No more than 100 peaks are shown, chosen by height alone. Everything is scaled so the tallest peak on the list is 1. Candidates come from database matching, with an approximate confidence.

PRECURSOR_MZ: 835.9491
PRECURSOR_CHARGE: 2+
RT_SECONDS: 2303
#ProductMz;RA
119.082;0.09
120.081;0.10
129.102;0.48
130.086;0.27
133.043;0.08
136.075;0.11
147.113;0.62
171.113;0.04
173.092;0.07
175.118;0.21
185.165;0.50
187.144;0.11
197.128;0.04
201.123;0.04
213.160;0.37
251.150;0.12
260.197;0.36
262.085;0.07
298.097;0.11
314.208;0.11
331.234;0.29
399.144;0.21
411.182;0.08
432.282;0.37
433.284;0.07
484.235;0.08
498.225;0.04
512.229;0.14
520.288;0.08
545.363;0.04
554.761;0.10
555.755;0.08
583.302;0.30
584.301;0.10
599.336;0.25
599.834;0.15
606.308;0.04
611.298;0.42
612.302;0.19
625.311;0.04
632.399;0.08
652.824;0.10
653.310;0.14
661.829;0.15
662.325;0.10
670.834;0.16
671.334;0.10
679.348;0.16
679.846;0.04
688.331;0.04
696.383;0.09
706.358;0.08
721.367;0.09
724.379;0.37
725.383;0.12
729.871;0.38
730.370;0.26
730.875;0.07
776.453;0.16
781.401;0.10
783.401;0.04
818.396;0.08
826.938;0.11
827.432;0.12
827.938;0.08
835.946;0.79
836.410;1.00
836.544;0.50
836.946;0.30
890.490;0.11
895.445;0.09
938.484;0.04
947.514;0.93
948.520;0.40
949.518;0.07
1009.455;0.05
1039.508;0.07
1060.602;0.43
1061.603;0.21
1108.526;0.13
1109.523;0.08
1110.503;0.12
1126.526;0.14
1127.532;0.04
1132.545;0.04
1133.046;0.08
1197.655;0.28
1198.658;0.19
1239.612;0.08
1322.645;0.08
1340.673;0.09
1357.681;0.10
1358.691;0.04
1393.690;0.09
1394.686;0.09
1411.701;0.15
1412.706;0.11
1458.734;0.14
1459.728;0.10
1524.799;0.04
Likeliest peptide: VITC[Carbamidomethyl]HLGNGSSITAIK (very strong)
Mods: carbamidomethylation on C4 | Calculated monoisotopic mass: 1669.8821 Da | Precursor mass error: +0.9 ppm | Share of listed intensity explained: 80% | Bonds covered: 13 of 15 | Precursor neutral mass: 1669.884 Da
Identified fragments:
- y10, 947.514
- parent++, 835.946
- y1, 147.113
- a2, 185.165
- y1-H2O, 129.102
- y11, 1060.602
- b5, 611.298
- y10 M+1, 948.520
- y14++, 729.871
- b6, 724.379
- b2, 213.160
- y4, 432.282
- y2, 260.197
- a5, 583.302
- y3, 331.234
- y12, 1197.655
- y1-NH3, 130.086
- y14++ M+1, 730.370
- y12++, 599.336
- y11 M+1, 1061.603
- internal TC[Carbamidomethyl]H, 399.144
- y12 M+1, 1198.658
- b5 M+1, 612.302
- b13++, 670.834
- y8, 776.453
- y13++, 679.348
- y12++ M+1, 599.834
- b14, 1411.701
- b13-H2O++, 661.829
- internal ITC[Carbamidomethyl]H, 512.229
- b11, 1126.526
- y14, 1458.734
- b11-H2O, 1108.526
- parent-NH3++, 827.432
- b6 M+1, 725.383
- internal HL, 251.150
- b14 M+1, 1412.706
- b3, 314.208
- y9, 890.490
- internal C[Carbamidomethyl]H, 298.097
- parent-H2O++, 826.938
- y14 M+1, 1459.728
- a5 M+1, 584.301
- b13-H2O++ M+1, 662.325
- b13++ M+1, 671.334
- b11-H2O++, 554.761
- y13, 1357.681
- b7, 781.401
- a6, 696.383
- b8, 895.445
- b14-NH3, 1394.686
- b14-H2O, 1393.690
- b13, 1340.673
- y14-NH3++, 721.367
- b11-H2O M+1, 1109.523
- b13-H2O, 1322.645
- b12, 1239.612
- b14++, 706.358
- imm. C(cam), 133.043
- parent-NH3++ M+1, 827.938
- y6, 632.399
- internal C[Carbamidomethyl]HL, 411.182
- y4 M+1, 433.284
- y14++ M+2, 730.875
- b10, 1039.508
- internal TA, 173.092
- internal TC[Carbamidomethyl], 262.085
- y10 M+2, 949.518
- y13++ M+1, 679.846
- internal LG, 171.113
- b11 M+1, 1127.532
- y5, 545.363
- y13 M+1, 1358.691
- internal SI, 201.123
- b15, 1524.799

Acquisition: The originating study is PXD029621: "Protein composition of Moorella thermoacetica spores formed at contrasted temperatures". The sample material stems from Moorella thermoacetica ATCC 39073. The study asks how sporulation temperature affects the structure and protein composition of Moorella thermoacetica spores. Spores were produced at the optimal (55 °C) or low-limit (45 °C) temperature, and total spore protein extracts were compared by label-free shotgun proteomics on three biological replicates per temperature. Recorded for this sample: strain: ATCC 39073; material: spores; treatment: sporulation at 55 °C; medium: meat liver agar; extract: total spore protein extract. The enzyme used for digestion was trypsin. For these measurements the instrument was Exactive Plus and fragmentation was done by HCD.